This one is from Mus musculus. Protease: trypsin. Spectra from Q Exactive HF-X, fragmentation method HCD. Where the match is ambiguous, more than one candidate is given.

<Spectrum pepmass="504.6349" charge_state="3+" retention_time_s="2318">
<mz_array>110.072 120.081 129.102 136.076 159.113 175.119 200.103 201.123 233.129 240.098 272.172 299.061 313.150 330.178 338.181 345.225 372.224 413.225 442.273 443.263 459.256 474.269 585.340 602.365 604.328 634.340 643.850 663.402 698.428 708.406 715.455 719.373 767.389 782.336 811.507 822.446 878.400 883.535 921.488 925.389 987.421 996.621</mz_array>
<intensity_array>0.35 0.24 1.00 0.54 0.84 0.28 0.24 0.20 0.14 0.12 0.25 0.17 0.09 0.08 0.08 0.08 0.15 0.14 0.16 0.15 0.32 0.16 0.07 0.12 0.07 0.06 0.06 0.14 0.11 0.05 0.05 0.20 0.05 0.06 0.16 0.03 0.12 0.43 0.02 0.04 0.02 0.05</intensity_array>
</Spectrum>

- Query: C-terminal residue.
  The residue is arginine (R).

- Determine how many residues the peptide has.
  A total of 14 residues.

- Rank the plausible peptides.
  SVNSKIPALKEGLR
Assignment confidence: 99%

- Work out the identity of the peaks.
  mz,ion
159.11,a2
175.12,y1
330.18,internal-NSK
345.23,y3
442.27,y8 2+
443.26,internal-NSKI
474.27,y4
585.34,y5-NH3
602.37,y5
663.40,y12 2+
698.43,y6-NH3
708.41,b7-H2O
715.46,y6
883.54,y8
996.62,y9